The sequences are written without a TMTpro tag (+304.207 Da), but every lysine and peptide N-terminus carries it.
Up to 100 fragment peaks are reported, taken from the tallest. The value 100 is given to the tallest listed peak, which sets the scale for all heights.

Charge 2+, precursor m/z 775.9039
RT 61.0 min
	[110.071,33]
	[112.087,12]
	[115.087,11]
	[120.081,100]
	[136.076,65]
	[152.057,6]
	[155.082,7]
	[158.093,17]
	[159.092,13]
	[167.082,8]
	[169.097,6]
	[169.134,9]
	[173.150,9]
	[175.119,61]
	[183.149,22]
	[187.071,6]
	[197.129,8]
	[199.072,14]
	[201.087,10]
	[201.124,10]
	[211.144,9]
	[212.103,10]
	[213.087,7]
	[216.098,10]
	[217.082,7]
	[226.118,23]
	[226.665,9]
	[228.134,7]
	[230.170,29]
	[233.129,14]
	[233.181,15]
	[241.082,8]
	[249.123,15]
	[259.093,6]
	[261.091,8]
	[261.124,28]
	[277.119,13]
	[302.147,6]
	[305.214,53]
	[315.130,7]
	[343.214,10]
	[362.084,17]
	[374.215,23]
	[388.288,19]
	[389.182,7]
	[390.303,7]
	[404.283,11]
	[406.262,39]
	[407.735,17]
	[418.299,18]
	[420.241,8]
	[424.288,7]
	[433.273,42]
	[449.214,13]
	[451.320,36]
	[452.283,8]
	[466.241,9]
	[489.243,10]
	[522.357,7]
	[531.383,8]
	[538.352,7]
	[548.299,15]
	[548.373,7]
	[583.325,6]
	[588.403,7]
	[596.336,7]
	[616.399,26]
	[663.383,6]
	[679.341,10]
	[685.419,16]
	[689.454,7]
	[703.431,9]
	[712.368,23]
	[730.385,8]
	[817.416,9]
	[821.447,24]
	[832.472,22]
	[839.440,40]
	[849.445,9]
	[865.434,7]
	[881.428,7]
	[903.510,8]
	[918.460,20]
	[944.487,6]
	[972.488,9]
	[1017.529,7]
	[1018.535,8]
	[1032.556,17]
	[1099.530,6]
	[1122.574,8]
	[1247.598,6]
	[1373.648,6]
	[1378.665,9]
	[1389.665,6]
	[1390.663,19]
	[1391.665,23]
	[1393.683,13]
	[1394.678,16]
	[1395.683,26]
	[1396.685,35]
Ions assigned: y1 = 175.119 | y4 = 466.241 | y7 = 839.440 | y9 = 1099.530 | b1 = 452.283 | b2 = 583.325 | b3 = 712.368 | b5 = 972.488 | y1-NH3 = 158.093 | y3-NH3 = 302.147 | y4-NH3 = 449.214 | a1 = 424.288 | a5 = 944.487 | immonium R-NH3 = 112.087 | immonium F = 120.081 | immonium Y = 136.076 | tag ion = 305.214
Top hit: FMEPYIFGSR
How sure: 0.99
Lower-ranked matches: none in contention
Modified residues: only the fixed ones
Mass error: +0.6 ppm
Bond coverage: 6 of 9
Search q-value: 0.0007
Organism: Homo sapiens
Observed mass: 1549.793 Da
Residues whose order the peaks leave open: P4-Y5, F7-S9

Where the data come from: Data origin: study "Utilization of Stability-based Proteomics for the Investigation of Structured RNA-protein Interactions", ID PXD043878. Organism(s): Homo sapiens. Conditions of this sample: strain: LNCaP; material: nuclear lysate. Cleaved with trypsin. The peptide ions were fragmented by HCD; the mass spectrometer was Orbitrap Exploris 480.